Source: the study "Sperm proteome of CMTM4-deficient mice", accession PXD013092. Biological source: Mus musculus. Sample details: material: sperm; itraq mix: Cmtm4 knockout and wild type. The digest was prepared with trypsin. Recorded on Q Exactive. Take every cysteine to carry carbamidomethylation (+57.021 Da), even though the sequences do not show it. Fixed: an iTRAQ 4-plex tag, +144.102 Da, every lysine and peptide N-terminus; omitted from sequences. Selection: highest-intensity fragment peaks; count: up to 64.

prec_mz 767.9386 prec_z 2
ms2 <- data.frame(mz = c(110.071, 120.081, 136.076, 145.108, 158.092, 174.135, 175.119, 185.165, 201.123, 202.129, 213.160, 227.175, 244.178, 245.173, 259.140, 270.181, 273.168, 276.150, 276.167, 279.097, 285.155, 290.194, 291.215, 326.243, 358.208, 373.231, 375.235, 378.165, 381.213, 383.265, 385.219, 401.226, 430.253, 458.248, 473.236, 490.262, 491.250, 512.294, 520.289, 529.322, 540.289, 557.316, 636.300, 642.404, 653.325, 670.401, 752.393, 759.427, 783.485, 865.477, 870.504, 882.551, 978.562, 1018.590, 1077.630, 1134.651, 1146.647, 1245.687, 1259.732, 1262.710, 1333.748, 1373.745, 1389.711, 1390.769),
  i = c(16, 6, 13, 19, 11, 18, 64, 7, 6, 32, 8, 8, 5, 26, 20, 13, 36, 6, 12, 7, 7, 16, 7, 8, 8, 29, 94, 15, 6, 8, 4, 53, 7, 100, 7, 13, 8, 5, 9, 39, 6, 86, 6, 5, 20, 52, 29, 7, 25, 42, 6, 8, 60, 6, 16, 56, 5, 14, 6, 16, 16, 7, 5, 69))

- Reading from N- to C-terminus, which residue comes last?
  Arginine, i.e. R.

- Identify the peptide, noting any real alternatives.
  GAQGVILVYDVTR
Confidence in the match: very high, 99%

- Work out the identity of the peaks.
  136.076 Imm-Y, 145.108 cleaved tag, 158.092 y1-NH3, 174.135 a1, 175.119 y1, 185.165 VI-CO internal, 201.123 VT internal, 202.129 b1, 213.160 VI internal, 227.175 IL internal, 245.173 a2, 259.140 y2-NH3, 270.181 GVI internal, 273.168 b2, 276.167 y2, 279.097 YD internal, 285.155 QGV internal, 326.243 VIL internal, 358.208 y3-NH3, 373.231 a3, 375.235 y3, 378.165 VYD internal, 383.265 GVIL internal, 401.226 b3, 430.253 a4, 458.248 b4, 473.236 y4-NH3, 490.262 y4, 491.250 LVYD internal, 529.322 a5, 540.289 b5-NH3, 557.316 b5, 636.300 y5-NH3, 642.404 a6, 653.325 y5, 670.401 b6, 752.393 y6, 759.427 parent-NH3²⁺, 783.485 b7, 865.477 y7, 882.551 b8, 978.562 y8, 1077.630 y9, 1134.651 y10, 1245.687 y11-NH3, 1262.710 y11, 1333.748 y12

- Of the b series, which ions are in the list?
  b1, b2, b3, b4, b5, b6, b7 and b8.